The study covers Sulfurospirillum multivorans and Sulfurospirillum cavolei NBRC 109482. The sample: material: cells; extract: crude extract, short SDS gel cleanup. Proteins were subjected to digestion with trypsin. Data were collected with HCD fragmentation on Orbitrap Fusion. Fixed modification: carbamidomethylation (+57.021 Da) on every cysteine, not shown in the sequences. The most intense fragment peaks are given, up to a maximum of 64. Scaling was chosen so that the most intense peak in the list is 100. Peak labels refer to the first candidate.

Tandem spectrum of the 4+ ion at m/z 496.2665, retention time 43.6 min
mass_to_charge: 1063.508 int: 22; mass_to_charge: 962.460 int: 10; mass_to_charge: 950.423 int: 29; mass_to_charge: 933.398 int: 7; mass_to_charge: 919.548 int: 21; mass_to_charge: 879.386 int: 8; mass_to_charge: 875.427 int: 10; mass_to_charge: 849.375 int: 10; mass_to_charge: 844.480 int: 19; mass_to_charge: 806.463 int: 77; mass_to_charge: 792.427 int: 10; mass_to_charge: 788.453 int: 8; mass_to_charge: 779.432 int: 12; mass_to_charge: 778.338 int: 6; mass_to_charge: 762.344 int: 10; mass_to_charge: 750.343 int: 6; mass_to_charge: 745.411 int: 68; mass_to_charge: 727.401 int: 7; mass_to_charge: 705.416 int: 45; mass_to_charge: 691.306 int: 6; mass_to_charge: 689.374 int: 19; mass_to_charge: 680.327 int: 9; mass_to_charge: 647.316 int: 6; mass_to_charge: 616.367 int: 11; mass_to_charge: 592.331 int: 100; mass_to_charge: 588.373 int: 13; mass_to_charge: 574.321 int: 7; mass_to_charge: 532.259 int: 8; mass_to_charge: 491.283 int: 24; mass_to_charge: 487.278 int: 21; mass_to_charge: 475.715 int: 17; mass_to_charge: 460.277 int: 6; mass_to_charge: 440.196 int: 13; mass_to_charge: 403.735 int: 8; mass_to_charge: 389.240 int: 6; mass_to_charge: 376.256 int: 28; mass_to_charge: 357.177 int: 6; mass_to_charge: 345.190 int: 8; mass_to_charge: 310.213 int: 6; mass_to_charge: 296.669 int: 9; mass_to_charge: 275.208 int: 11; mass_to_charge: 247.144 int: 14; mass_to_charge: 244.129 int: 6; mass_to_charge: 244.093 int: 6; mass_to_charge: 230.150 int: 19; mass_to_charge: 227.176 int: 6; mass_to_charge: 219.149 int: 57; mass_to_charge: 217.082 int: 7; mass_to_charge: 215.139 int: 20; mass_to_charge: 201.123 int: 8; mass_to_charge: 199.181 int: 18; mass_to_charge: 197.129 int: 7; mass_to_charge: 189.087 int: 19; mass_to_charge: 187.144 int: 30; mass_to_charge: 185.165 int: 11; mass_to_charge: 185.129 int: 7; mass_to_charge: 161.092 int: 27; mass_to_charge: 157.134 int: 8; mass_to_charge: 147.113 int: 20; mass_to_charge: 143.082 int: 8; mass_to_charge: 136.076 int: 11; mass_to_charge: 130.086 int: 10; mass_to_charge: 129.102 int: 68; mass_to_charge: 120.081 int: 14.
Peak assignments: y1 +K at 147.11 | y2 +K at 275.21 | y3 +T at 376.26 | y4 +D at 491.28 | y5 +T at 592.33 | y5++ at 296.67 | y6 +I at 705.42 | y7 +T at 806.46 | y7++ at 403.74 | y8 +I at 919.55 | y8++ at 460.28 | b2 +TS at 189.09 | b7 at 750.34 | b8 +E at 879.39 | b8++ at 440.20 | b9 +A at 950.42 | b9++ at 475.72 | b10 +L at 1063.51 | b10++ at 532.26 | y1-H2O at 129.10 | y1-NH3 at 130.09 | y5-H2O at 574.32 | y7-H2O at 788.45 | b9-NH3 at 933.40 | a2 at 161.09 | internal-AL-CO at 157.13 | internal-AL at 185.13 | internal-IT-CO at 187.14 | internal-IT-H2O at 197.13 | internal-LI-CO at 199.18 | internal-IT at 215.14 | internal-TD at 217.08 | internal-LI at 227.18 | internal-TK at 230.15 | internal-NE at 244.09 | internal-DK at 244.13 | Imm-F at 120.08
Assignment: TSDKFGNEALITITDTKK (very strong)
Mods: none
Chemical formula: C86H144N22O31
Calculated mass: 1981.0368 Da
Mass error: +0.1 ppm
Matched intensity: 66%
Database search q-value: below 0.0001
Source protein: Periplasmic protein (SMUL_0841, A0AA86AKW7)
Position in protein: 116-133
Order not fixed by the main ion series: T1-S2, D3-N7
Likely interfering peptide: FVENILEK (2+), giving b2 at 247.14 | y3 at 389.24 | y5 at 616.37 | y6 at 745.41 | y7 at 844.48